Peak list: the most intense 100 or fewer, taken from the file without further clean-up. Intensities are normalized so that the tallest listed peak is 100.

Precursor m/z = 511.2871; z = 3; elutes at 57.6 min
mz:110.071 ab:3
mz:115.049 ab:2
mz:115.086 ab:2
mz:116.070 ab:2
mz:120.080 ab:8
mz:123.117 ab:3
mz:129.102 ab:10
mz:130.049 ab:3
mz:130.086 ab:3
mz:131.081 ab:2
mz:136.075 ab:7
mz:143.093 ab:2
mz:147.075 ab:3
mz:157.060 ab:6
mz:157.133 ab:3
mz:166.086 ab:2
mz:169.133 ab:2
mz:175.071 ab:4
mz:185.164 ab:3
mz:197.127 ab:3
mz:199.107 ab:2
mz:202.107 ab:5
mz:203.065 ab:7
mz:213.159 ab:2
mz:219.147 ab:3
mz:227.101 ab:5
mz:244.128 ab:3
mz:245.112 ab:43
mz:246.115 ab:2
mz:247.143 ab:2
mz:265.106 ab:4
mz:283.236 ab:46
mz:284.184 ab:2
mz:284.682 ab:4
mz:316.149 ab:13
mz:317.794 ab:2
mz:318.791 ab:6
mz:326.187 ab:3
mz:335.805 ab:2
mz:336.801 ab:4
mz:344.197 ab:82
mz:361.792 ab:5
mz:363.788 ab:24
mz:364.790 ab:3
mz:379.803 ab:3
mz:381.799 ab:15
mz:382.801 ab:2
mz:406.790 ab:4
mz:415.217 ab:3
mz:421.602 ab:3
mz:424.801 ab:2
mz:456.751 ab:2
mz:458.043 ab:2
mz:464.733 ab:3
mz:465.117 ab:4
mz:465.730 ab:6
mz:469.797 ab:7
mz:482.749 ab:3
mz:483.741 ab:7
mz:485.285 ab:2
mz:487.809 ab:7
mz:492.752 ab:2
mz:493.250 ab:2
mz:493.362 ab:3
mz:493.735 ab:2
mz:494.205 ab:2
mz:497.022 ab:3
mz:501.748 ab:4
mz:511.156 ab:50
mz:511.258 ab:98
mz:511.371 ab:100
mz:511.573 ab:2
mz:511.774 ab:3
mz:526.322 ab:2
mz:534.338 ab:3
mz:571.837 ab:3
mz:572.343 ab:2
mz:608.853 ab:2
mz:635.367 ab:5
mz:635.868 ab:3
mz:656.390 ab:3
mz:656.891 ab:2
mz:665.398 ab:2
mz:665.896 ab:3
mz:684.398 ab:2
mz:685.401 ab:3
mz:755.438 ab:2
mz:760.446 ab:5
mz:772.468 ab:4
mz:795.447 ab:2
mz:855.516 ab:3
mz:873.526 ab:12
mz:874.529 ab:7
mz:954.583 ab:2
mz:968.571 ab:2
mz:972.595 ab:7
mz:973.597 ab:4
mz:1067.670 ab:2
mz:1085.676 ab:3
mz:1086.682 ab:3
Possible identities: {"SDLVIRAKFVGTPE": "near certain"}
Modified residues: none
Elemental formula: C69H114N18O21
Calculated mass: 1530.8406 Da
Error: -0.7 ppm
Share of listed intensity explained: 14%
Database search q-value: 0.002
From protein: Metalloproteinase inhibitor 1 (TIMP1, P01033)
Position in protein: 38-51
Species: Homo sapiens
Observed mass: 1530.839 Da
Stretches of unproven order: S1-D2, I5-R6, K8-T12, P13-E14
Peak annotations: F immonium = 120.080 | y1-H2O = 130.049 | a2 = 175.071 | b2 = 203.065 | y2-H2O = 227.101 | y2 = 245.112 | y2 M+1 = 246.115 | b3 = 316.149 | b4 = 415.217 | y11++ = 608.853 | b12-H2O++ = 635.367 | b12-H2O++ M+1 = 635.868 | y12-H2O++ = 656.390 | y12-H2O++ M+1 = 656.891 | y12++ = 665.398 | y12++ M+1 = 665.896 | b6 = 684.398 | b7 = 755.438

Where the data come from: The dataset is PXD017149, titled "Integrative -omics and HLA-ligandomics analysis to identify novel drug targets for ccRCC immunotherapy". Organism: Homo sapiens. Digestion: none; peptides measured without protease treatment. Instrument: LTQ Orbitrap; fragmentation: HCD.